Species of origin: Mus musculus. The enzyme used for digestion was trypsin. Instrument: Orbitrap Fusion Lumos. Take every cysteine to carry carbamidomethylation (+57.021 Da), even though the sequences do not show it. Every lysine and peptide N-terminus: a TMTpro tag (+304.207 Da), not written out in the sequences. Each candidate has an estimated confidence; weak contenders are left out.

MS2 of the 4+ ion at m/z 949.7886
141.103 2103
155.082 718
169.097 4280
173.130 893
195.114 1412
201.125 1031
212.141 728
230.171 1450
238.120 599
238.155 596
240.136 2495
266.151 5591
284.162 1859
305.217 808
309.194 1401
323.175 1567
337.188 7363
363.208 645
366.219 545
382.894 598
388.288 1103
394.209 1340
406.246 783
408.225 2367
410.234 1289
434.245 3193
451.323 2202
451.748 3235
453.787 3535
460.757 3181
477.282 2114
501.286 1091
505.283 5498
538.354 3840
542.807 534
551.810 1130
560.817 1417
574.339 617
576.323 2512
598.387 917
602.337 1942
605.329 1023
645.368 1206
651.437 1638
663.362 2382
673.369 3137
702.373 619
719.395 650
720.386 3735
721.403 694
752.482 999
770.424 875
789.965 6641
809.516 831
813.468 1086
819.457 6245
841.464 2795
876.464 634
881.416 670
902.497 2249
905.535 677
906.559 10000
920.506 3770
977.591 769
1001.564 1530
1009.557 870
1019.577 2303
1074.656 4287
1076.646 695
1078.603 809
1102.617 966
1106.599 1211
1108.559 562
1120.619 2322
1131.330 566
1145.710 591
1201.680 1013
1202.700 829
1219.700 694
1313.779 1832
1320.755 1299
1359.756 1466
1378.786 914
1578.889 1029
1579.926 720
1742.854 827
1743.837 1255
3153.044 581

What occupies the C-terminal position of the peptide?
It is lysine (K).

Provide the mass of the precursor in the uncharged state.
A neutral mass of 3795.125 Da follows from (m/z − 1.00728) × 4.

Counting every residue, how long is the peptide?
36 residues.

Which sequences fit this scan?
EAASGVTVTVTGPPAAPAPAPAPPAPAAPAPGTLSK 99%

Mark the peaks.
{"y1": 451.323, "y2": 538.354, "y3": 651.437, "y4": 752.482, "y5": 809.516, "y6": 906.559, "y6²⁺": 453.787, "y7": 977.591, "y8": 1074.656, "y11": 1313.779, "y14": 1578.889, "y14²⁺": 789.965, "b3": 576.323, "b4": 663.362, "b5": 720.386, "b6": 819.457, "b7": 920.506, "b8": 1019.577, "b9": 1120.619, "b10": 1219.700, "b11": 1320.755, "b5-H2O": 702.373, "b7-H2O": 902.497, "b8-H2O": 1001.564, "b9-H2O": 1102.617, "b10-H2O": 1201.680, "b12-H2O": 1359.756, "PA-CO internal": 141.103, "GP internal": 155.082, "PA internal": 169.097, "VT-CO internal": 173.130, "PP internal": 195.114, "VT internal": 201.125, "PAA internal": 240.136, "PPA internal": 266.151, "GPPA internal": 323.175, "PPAA internal": 337.188, "PAAPA internal": 408.225, "PPAAP internal": 434.245, "cleaved tag": 305.217}

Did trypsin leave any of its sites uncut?
It has none.

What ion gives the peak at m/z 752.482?
Peak at m/z 752.482, assigned y4: the last 4 residues (TLSK), charge 1+.

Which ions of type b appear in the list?
b3, b4, b5, b6, b7, b8, b9, b10 and b11.

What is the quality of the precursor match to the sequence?
Theoretical m/z = 949.7840, thus error = +4.9 ppm.